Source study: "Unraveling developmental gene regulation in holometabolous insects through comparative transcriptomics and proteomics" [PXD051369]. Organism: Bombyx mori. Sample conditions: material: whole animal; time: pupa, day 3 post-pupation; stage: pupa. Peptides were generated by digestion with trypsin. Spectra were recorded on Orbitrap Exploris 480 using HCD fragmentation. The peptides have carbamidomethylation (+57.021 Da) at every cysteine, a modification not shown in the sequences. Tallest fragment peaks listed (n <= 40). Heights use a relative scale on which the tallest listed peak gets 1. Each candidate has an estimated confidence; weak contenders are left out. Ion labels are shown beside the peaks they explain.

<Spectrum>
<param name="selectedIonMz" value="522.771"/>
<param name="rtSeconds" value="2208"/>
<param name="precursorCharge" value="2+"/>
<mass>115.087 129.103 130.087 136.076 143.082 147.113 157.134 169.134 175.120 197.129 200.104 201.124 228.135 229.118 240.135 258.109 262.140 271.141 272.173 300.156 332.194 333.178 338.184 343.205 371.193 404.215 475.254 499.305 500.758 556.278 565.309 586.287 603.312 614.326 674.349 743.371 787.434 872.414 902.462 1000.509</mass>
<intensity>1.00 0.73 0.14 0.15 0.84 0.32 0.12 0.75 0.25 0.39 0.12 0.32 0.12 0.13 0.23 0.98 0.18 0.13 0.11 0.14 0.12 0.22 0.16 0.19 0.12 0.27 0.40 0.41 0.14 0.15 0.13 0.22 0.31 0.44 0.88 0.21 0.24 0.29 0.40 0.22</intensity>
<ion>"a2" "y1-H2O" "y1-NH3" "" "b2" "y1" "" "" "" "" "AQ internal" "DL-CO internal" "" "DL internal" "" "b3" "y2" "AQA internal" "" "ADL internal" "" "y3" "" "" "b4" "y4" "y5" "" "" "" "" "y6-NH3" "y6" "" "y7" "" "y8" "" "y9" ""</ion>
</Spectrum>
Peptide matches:
1. AADLAQAAADK: confident
PTMs: none
Chemical formula: C43H73N13O17
Monoisotopic mass: 1043.5247 Da
Share of listed intensity explained: 64%
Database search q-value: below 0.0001
From protein: Putative cuticle protein (BmorCPH3, C0H6F9)
Residues: 56-66
Species: Bombyx mori
Observed mass: 1043.527 Da
Order taken from the database: none